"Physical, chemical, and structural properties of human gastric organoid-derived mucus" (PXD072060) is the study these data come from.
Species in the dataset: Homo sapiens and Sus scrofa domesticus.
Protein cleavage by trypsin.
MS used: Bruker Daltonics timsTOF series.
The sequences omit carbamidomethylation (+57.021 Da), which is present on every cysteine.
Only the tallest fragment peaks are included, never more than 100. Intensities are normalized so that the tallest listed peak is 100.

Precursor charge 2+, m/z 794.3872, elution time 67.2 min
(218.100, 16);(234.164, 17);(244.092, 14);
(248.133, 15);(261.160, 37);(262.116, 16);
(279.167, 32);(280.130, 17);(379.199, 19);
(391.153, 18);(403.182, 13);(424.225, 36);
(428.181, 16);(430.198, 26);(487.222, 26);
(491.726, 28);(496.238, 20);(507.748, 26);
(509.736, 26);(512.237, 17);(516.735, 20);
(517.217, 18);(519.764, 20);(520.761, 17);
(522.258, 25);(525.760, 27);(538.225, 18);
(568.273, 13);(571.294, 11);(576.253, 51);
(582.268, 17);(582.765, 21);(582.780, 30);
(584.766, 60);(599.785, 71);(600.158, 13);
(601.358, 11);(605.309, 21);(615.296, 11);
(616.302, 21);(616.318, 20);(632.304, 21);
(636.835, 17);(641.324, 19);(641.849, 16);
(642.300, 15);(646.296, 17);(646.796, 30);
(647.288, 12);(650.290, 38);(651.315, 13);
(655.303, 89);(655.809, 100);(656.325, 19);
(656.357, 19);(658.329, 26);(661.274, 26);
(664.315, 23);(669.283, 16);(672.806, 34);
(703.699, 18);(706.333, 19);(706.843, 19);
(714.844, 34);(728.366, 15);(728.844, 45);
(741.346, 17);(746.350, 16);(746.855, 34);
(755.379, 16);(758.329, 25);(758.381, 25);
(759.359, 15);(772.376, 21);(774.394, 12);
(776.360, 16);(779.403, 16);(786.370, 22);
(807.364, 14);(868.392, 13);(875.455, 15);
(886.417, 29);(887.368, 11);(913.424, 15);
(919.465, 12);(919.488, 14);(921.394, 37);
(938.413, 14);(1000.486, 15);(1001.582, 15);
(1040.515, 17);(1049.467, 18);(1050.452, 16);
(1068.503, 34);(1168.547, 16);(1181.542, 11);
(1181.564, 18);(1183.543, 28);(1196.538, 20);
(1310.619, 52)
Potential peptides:
1. IFYPHNFFDQFL: firm
Molecular formula: C81H102N16O18; Monoisotopic mass: 1586.7558 Da; Precursor error: +2.5 ppm; Precursor neutral mass: 1586.760 Da; Cleavage: one end was not made by the enzyme; Stretches of unproven order: I1-F2, P4-H5
Labelled peaks: 279.167 (y2), 522.258 (y4), 582.780 (y9++), 664.315 (y10++), 261.160 (b2), 424.225 (b3), 658.329 (b5), 772.376 (b6), 1181.542 (b9), 655.303 (b10++), 728.844 (b11++), 651.315 (y5-H2O), 913.424 (y7-NH3), 1049.467 (y8-H2O), 1050.452 (y8-NH3), 655.809 (y10-NH3++), 582.268 (b9-H2O++), 582.765 (b9-NH3++), 646.296 (b10-H2O++), 646.796 (b10-NH3++), 758.329 (PHNFFD internal)